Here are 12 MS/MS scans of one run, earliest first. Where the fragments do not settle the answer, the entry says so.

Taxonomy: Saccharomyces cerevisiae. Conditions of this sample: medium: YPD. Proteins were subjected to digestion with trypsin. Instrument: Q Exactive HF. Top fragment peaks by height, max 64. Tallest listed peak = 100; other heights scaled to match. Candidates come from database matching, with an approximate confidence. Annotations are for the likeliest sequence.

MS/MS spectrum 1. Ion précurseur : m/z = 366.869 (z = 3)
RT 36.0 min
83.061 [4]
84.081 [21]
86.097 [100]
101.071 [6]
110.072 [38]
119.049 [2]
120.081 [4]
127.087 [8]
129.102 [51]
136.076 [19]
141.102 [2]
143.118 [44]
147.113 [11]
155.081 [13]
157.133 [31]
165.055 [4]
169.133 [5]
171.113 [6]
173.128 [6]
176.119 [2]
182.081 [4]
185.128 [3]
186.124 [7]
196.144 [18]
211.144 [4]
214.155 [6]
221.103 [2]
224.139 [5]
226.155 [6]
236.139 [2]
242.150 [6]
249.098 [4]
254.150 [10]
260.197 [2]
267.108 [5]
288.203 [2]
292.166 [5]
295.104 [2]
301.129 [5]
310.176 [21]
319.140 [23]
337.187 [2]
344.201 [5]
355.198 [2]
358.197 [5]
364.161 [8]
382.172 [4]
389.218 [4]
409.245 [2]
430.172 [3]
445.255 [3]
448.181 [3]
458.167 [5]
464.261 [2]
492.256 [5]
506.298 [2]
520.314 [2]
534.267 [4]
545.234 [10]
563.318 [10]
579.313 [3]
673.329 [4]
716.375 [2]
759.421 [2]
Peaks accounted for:
- imm(L/I), 86.097
- imm(H), 110.072
- a2, 157.133
- y2, 319.140
- imm(K-NH3), 84.081
- imm(Y), 136.076
- y4, 545.234
- internal PEH, 364.161
- imm(Q), 101.071
- y2-H2O, 301.129
- internal KPEH, 492.256
- y5, 673.329
- y1, 182.081
- b2, 185.128
- y3, 448.181
- y3-H2O, 430.172
- b4-NH3, 409.245
- internal KPE-H2O, 337.187
- internal KPE, 355.198
Proposed peptide: ALQIKPEHY (90%)
Elemental formula: C51H79N13O14
Backbone bonds with an ion: 6 of 8
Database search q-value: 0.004
Protein: Flavohemoprotein (YHB1, P39676)

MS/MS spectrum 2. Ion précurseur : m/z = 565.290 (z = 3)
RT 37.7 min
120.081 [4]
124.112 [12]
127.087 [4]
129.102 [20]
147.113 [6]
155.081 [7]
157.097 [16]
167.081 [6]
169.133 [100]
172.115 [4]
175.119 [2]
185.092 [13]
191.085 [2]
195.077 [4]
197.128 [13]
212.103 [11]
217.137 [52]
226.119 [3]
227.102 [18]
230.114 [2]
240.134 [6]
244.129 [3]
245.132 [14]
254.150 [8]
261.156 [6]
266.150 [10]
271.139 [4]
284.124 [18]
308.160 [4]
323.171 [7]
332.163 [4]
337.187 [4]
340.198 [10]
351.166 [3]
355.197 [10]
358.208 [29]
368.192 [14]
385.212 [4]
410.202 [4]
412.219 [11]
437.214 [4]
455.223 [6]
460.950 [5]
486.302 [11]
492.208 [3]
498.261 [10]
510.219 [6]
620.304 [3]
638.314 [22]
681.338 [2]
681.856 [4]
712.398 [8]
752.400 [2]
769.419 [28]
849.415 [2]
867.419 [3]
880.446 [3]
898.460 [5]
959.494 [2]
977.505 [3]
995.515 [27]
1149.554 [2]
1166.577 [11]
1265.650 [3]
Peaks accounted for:
- a2, 217.137
- y3, 358.208
- y7, 769.419
- y9, 995.515
- internal PEGPEK, 638.314
- y1-H2O, 129.102
- internal PEG, 284.124
- b2, 245.132
- internal PVGN, 368.192
- internal GPEK, 412.219
- y4, 486.302
- y11, 1166.577
- internal PEK, 355.197
- y9²⁺, 498.261
- y3-H2O, 340.198
- y6, 712.398
- internal PVG, 254.150
- internal PEGPE, 510.219
- y2, 261.156
- y1, 147.113
- y8, 898.460
- y7²⁺, 385.212
- internal PEK-H2O, 337.187
- internal VGN, 271.139
- y13²⁺, 681.856
- b3, 332.163
- y8-H2O, 880.446
- y2-NH3, 244.129
- y12, 1265.650
- y9-H2O, 977.505
- b7-H2O, 681.338
- y7-NH3, 752.400
- y11-NH3, 1149.554
Proposed peptide: IMSPVGNPEGPEKPNK (99%)
Elemental formula: C73H120N20O24S
Backbone bonds with an ion: 12 of 15
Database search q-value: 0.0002
Protein: Fructose-bisphosphate aldolase (FBA1, P14540)

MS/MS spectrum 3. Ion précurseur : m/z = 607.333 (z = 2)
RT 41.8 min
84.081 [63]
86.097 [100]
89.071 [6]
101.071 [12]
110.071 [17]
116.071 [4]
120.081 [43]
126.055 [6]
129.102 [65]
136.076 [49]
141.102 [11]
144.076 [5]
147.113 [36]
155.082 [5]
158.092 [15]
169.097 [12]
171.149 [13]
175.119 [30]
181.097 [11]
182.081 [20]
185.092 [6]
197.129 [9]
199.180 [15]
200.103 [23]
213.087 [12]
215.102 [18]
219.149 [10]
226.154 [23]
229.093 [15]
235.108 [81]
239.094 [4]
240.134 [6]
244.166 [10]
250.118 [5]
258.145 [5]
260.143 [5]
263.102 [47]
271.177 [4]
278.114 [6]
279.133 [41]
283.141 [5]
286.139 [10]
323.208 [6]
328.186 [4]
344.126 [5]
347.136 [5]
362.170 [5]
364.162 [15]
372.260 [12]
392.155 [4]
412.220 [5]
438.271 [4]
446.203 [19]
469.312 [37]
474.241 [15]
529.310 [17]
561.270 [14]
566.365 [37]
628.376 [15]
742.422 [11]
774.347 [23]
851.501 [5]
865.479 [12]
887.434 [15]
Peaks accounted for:
- imm(L/I), 86.097
- y1-H2O, 129.102
- imm(K-NH3), 84.081
- y1, 147.113
- b2, 226.154
- y4-H2O, 446.203
- y5, 561.270
- imm(Q), 101.071
- b8, 865.479
Proposed peptide: KPSVQLPDMAK (30%)

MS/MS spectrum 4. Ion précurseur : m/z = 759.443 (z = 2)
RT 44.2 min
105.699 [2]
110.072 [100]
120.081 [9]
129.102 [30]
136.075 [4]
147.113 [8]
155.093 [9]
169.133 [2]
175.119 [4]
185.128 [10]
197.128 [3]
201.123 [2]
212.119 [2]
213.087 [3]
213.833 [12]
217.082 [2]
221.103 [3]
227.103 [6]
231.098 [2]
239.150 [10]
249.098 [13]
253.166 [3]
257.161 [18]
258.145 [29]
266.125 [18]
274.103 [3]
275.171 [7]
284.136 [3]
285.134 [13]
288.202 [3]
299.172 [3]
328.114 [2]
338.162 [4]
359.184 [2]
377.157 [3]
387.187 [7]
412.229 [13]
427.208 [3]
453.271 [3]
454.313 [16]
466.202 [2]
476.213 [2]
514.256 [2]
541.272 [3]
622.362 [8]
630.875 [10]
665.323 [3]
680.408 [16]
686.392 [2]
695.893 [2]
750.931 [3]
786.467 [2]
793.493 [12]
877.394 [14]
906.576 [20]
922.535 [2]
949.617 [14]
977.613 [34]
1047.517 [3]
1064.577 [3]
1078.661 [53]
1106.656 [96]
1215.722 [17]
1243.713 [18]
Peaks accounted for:
- imm(H), 110.072
- b10, 1106.656
- a10, 1078.661
- b9, 977.613
- y1-H2O, 129.102
- y2-NH3, 258.145
- b8, 906.576
- b11, 1243.713
- y2-H2O, 257.161
- internal HQ, 266.125
- a11, 1215.722
- b4, 454.313
- b6, 680.408
- a9, 949.617
- y3, 412.229
- b7, 793.493
- b2, 185.128
- b11²⁺, 622.362
- y1, 147.113
- y2, 275.171
- internal PE, 227.103
- parent-NH3²⁺, 750.931
- y4, 541.272
- internal PEIL, 453.271
- y9, 1064.577
- b12²⁺, 686.392
- internal AEHQ, 466.202
Proposed peptide: IALRPEILAEHQK (99%)
Elemental formula: C68H116N20O19
Backbone bonds with an ion: 9 of 12
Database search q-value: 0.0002
Protein: Fructose-bisphosphate aldolase (FBA1, P14540)

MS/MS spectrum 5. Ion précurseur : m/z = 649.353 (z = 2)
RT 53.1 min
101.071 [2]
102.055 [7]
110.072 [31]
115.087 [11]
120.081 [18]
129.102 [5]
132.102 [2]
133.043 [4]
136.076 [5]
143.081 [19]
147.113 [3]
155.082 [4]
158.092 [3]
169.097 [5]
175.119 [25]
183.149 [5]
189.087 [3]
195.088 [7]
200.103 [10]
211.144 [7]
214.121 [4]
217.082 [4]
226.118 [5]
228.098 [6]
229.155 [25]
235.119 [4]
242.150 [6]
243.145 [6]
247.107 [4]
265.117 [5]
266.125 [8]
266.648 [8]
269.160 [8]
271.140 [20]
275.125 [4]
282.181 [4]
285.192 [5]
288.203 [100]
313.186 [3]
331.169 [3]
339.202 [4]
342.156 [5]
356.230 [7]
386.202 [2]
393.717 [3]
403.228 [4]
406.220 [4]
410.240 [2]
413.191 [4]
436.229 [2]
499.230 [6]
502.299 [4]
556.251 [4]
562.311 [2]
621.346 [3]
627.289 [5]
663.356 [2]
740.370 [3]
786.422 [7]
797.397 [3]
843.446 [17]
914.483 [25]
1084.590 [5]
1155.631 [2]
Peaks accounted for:
- y2, 288.203
- imm(H), 110.072
- y8, 914.483
- y1, 175.119
- b4, 271.140
- b2, 143.081
- imm(F), 120.081
- y7, 843.446
- a2, 115.087
- internal AAG, 200.103
- internal AGH, 266.125
- internal GH, 195.088
- y6, 786.422
- internal HFVD, 499.230
- a4, 243.145
- internal AGI, 242.150
- internal GHF, 342.156
- y10, 1084.590
- internal AGHF, 413.191
- b3, 214.121
- y3, 403.228
- y4, 502.299
- internal AAGI, 313.186
- y6²⁺, 393.717
- y1-NH3, 158.092
- y11, 1155.631
- y3-NH3, 386.202
Proposed peptide: AAAGIAGHFVDIR (99%)
Elemental formula: C58H92N18O16
Backbone bonds with an ion: 10 of 12
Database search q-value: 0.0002
Protein: 3-isopropylmalate dehydratase (LEU1, P07264)

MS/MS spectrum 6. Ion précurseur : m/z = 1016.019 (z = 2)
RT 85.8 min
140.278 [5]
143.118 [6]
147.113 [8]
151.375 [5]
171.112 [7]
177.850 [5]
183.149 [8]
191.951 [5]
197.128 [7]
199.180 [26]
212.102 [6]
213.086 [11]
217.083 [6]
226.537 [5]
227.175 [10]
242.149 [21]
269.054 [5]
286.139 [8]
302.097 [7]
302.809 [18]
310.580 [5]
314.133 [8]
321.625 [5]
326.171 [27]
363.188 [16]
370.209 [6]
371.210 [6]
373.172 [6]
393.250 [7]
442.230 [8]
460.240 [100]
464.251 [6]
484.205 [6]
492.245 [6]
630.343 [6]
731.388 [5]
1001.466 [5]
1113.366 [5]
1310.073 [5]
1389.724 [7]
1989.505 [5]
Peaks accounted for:
- y4, 460.240
- internal PDL, 326.171
- a2, 199.180
- y3, 363.188
- internal PD, 213.086
- b2, 227.175
- y4-H2O, 442.230
- internal PTD, 314.133
- internal IGD, 286.139
- y1, 147.113
- internal IG, 171.112
- internal GDE, 302.097
- y13, 1389.724
- internal IG-CO, 143.118
- internal NP, 212.102
- internal TD, 217.083
- y6, 630.343
- y7, 731.388
Proposed peptide: IIGDENPDLLGYTGIPTDK (90%)
Elemental formula: C90H143N21O32
Backbone bonds with an ion: 7 of 18
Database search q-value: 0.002
Protein: Proteasome subunit alpha type-2 (PRE8, P23639)

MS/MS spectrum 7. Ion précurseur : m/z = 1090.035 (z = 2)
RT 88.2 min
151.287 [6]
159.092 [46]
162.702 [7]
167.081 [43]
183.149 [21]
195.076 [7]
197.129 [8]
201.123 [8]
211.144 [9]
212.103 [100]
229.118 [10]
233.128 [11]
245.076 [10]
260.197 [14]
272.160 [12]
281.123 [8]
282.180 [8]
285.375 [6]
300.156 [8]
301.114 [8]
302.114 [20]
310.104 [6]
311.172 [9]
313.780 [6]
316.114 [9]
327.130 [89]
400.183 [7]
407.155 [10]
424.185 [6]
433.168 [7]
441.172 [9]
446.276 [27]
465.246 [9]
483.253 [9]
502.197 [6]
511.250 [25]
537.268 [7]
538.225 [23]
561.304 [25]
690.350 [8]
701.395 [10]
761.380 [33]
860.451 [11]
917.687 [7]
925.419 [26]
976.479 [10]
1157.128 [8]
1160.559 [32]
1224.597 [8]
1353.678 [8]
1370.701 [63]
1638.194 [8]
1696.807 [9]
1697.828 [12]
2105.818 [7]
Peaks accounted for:
- internal PND, 327.130
- y12, 1370.701
- imm(W), 159.092
- y6, 761.380
- y10, 1160.559
- y3, 446.276
- internal PLAND, 511.250
- y4, 561.304
- internal PNPND, 538.225
- y2, 260.197
- b3, 272.160
- y7, 860.451
- internal AED, 316.114
- y15, 1696.807
- internal NPND, 441.172
- b5, 483.253
- b5-H2O, 465.246
- internal PLA, 282.180
- internal AND, 301.114
- y12-NH3, 1353.678
- internal VAE, 300.156
- y5, 690.350
- internal PNDPL, 537.268
- internal ANDV, 400.183
- internal PNDP, 424.185
- internal AEDW, 502.197
Proposed peptide: LASPNPNDPLANDVAEDWIK (99%)
Elemental formula: C96H147N25O33
Backbone bonds with an ion: 10 of 19
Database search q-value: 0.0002
Protein: Ubiquitin-conjugating enzyme E2 13 (UBC13, P52490)

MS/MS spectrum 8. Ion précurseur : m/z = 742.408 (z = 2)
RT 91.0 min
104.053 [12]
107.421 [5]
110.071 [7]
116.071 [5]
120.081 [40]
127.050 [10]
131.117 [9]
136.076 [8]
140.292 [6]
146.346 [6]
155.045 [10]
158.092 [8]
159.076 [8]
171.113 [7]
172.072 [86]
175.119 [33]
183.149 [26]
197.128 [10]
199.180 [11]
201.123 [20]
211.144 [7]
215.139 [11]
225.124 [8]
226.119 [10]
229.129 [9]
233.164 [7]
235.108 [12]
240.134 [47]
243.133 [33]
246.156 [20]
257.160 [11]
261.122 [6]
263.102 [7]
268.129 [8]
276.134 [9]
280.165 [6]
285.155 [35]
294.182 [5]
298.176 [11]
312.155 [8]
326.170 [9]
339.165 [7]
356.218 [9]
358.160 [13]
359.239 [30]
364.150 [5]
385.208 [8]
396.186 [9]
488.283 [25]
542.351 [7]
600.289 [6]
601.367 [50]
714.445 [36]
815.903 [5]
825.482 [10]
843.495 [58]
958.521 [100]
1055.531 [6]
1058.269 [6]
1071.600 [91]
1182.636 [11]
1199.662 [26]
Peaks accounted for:
- y8, 958.521
- y9, 1071.600
- b2, 172.072
- y7, 843.495
- y5, 601.367
- y6, 714.445
- b3, 285.155
- y1, 175.119
- internal EI, 243.133
- y3, 359.239
- y10, 1199.662
- y4, 488.283
- y2, 246.156
- internal LDE, 358.160
- internal EI-CO, 215.139
- y10-NH3, 1182.636
- a3, 257.160
- b2-NH3, 155.045
- y7-H2O, 825.482
- b4-NH3, 396.186
- internal EII, 356.218
- y2-NH3, 229.129
- b3-NH3, 268.129
- y1-NH3, 158.092
- internal EI-H2O, 225.124
Proposed peptide: GNIQLDEIIEIAR (99%)
Elemental formula: C64H110N18O22
Backbone bonds with an ion: 11 of 12
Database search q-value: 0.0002
Protein: Large ribosomal subunit protein uL11A (RPL12A, P0CX53)

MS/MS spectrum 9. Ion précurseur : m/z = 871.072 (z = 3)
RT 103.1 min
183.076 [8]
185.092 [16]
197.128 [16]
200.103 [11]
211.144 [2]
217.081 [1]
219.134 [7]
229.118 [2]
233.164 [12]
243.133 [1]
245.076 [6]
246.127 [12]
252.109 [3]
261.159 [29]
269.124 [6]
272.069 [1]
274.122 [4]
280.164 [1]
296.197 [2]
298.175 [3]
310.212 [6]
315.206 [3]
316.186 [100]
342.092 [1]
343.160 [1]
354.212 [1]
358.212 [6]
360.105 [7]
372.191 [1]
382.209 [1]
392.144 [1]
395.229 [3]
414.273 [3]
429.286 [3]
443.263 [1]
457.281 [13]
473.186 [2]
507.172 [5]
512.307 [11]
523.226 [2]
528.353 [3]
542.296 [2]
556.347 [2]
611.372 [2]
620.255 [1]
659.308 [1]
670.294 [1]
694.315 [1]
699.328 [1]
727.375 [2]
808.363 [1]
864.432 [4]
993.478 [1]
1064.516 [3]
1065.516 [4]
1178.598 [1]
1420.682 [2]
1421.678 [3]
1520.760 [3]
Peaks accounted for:
- b2, 200.103
- b2-NH3, 183.076
- y9 13C, 1065.516
- y7, 864.432
- y3, 395.229
- y9, 1064.516
- y12 13C, 1421.678
- y12, 1420.682
- y6, 727.375
- y4, 542.296
- y8, 993.478
Proposed peptide: AQC(cam)LFDEDIVNEIAEHNAFFTK (90%)
Elemental formula: C116H171N29O38S
Backbone bonds with an ion: 8 of 21
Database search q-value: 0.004
Protein: Eukaryotic translation initiation factor 5 (TIF5, P38431)

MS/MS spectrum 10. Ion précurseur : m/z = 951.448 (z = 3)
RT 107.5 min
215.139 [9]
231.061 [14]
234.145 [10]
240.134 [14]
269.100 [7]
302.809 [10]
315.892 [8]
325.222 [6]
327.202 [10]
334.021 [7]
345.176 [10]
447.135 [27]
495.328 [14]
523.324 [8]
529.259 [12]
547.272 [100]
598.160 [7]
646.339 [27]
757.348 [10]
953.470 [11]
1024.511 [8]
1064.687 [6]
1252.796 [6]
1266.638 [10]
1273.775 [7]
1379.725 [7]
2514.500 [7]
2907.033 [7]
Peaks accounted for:
- y5, 547.272
- y6, 646.339
- b4, 447.135
- b2, 231.061
- y5-H2O, 529.259
- y2, 234.145
- y3-H2O, 345.176
- internal LT, 215.139
Proposed peptide: DDTDIESSLTQDNLSNMTLLVPSESK (60%)

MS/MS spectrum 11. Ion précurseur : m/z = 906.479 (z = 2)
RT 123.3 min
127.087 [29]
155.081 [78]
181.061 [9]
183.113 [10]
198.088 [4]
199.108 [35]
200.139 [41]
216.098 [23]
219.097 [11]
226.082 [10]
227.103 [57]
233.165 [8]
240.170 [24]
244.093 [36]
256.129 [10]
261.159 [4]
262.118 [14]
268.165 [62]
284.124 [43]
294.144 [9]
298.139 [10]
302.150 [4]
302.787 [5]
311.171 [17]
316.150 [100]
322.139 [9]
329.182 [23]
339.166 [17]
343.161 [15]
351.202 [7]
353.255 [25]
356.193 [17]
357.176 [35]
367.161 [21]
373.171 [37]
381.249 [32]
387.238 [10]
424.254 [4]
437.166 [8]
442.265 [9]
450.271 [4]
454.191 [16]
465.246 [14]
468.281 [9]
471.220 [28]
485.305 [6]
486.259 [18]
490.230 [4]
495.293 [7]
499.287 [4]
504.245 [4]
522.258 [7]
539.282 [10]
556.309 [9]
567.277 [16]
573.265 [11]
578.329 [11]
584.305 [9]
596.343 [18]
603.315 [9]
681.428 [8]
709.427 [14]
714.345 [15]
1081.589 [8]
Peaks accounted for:
- y3, 316.150
- internal PGI, 268.165
- internal GPE, 284.124
- a2, 200.139
- y4, 373.171
- internal LQD, 357.176
- internal PGII, 381.249
- b4, 471.220
- internal ISQ, 329.182
- y5, 486.259
- internal PGIISQ, 596.343
- b3-NH3, 339.166
- internal ISQ-H2O, 311.171
- b3, 356.193
- b4-NH3, 454.191
- b5-NH3, 567.277
- b6-NH3, 714.345
- y2, 219.097
- y3-H2O, 298.139
- internal PGIIS, 468.281
- a5, 556.309
- b5, 584.305
- internal IISQ, 442.265
- y11, 1081.589
- internal FPG, 302.150
- internal QDLF, 504.245
Proposed peptide: NLQDLFPGIISQLGPEA (99%)
Elemental formula: C82H130N20O26
Backbone bonds with an ion: 8 of 16
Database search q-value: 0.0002
Protein: Nascent polypeptide-associated complex subunit beta-1 (EGD1, Q02642)

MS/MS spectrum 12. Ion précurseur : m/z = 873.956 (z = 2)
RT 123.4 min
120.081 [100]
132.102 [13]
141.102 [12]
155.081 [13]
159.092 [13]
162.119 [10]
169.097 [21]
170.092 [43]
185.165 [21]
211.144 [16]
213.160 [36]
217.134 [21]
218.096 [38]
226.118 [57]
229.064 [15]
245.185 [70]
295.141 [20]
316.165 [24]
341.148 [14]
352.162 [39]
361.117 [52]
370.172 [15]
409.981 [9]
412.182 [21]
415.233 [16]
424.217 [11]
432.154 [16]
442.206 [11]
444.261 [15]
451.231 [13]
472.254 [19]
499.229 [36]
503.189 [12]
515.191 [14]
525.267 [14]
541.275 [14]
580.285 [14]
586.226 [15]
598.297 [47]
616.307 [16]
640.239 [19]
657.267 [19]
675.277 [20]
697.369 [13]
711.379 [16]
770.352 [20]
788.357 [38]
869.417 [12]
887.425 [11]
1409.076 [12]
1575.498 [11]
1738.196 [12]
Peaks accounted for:
- imm(F), 120.081
- y2, 245.185
- internal GPA, 226.118
- b3, 361.117
- b8, 788.357
- a2, 218.096
- internal PAF, 316.165
- b8-H2O, 770.352
- b7, 675.277
- b7-H2O, 657.267
- internal PAFV, 415.233
- b4, 432.154
- b6-H2O, 586.226
- b2-NH3, 229.064
- y1, 132.102
- b9-H2O, 869.417
- b5, 503.189
- b9, 887.425
Proposed peptide: NMDAATALVGSGPAFVLL (90%)
Elemental formula: C78H127N19O24S
Backbone bonds with an ion: 8 of 17
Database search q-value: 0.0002
Protein: Pyrroline-5-carboxylate reductase (PRO3, P32263)